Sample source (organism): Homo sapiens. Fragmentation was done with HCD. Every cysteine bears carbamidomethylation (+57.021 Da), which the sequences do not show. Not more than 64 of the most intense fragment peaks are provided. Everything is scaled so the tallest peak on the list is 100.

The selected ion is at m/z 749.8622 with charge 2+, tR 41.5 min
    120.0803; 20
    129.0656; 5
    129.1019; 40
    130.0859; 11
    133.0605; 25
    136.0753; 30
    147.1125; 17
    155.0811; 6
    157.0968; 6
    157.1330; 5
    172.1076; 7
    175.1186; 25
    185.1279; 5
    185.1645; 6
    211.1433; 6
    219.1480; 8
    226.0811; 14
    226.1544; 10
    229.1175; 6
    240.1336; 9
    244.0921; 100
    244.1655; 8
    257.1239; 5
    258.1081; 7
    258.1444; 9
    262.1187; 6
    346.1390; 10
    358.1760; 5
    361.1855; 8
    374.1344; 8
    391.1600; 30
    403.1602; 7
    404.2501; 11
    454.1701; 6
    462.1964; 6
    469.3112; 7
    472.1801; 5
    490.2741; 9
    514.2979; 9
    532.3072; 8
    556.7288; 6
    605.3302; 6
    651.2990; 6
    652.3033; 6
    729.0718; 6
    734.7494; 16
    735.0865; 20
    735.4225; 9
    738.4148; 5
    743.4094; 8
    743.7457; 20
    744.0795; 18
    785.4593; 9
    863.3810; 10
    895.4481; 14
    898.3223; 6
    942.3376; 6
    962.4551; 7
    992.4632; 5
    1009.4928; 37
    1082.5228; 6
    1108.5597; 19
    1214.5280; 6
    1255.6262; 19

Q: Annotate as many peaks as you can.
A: 147.1125 (y1), 404.2501 (y3), 532.3072 (y4), 895.4481 (y7), 1009.4928 (y8), 1108.5597 (y9), 1255.6262 (y10), 244.0921 (b2), 391.1600 (b3), 129.1019 (y1-H2O), 130.0859 (y1-NH3), 258.1444 (y2-H2O), 514.2979 (y4-H2O), 992.4632 (y8-NH3), 226.0811 (b2-H2O), 374.1344 (b3-NH3), 258.1081 (EQ internal), 262.1187 (NF internal), 361.1855 (FVN internal), 120.0803 (F immonium)

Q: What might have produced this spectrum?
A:
- DQFVNFSEQKEK [near certain]

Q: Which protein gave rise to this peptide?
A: Structural maintenance of chromosomes protein 3 (SMC3, Q9UQE7), residues 988 to 999.

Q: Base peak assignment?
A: The annotation at m/z 244.0921 is b2, which stands for the first 2 residues (DQ), charge 1+.

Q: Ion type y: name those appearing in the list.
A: y1, y3, y4, y7, y8, y9 and y10.